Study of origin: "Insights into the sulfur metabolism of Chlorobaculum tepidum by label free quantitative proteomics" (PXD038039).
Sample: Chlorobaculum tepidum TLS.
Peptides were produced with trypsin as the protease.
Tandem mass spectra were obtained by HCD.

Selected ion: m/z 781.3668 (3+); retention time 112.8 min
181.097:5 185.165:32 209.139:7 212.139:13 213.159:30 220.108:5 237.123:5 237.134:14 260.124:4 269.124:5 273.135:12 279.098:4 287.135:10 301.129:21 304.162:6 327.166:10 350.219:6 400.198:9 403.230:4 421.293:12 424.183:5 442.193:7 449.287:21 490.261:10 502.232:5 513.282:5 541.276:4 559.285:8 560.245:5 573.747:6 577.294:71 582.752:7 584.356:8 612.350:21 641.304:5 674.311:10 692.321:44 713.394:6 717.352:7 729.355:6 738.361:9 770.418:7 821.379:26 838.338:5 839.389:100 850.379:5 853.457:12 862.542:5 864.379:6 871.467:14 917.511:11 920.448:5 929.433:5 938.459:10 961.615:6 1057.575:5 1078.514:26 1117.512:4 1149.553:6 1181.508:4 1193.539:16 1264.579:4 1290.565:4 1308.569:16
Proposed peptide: VLVHYTGTYDDGT(-h2o)VFDSSVER - 0.80
Measured neutral mass: 2341.079 Da
Marked peaks: y2 at 304.162, y3 at 403.230, y4 at 490.261, y5 at 577.294, y6 at 692.321, y7 at 839.389, y8 at 938.459, y10 at 1078.514, y11 at 1193.539, y12 at 1308.569, b2 at 213.159, b4 at 449.287, b5 at 612.350, b6 at 713.394, b7 at 770.418, b8 at 871.467, b10 at 1149.553, b11 at 1264.579, y2-NH3 at 287.135, y4-NH3++ at 237.123, y5-H2O at 559.285, y6-H2O at 674.311, y7-H2O at 821.379, y8-H2O at 920.448, y12-H2O at 1290.565, b8-H2O at 853.457, a2 at 185.165, a4 at 421.293, a5 at 584.356, internal-VH-CO at 209.139, internal-VH at 237.134, internal-TGT at 260.124, internal-HY-CO at 273.135, internal-YD at 279.098, internal-HY at 301.129, internal-LVH at 350.219, internal-VHY at 400.198, internal-LVHY at 513.282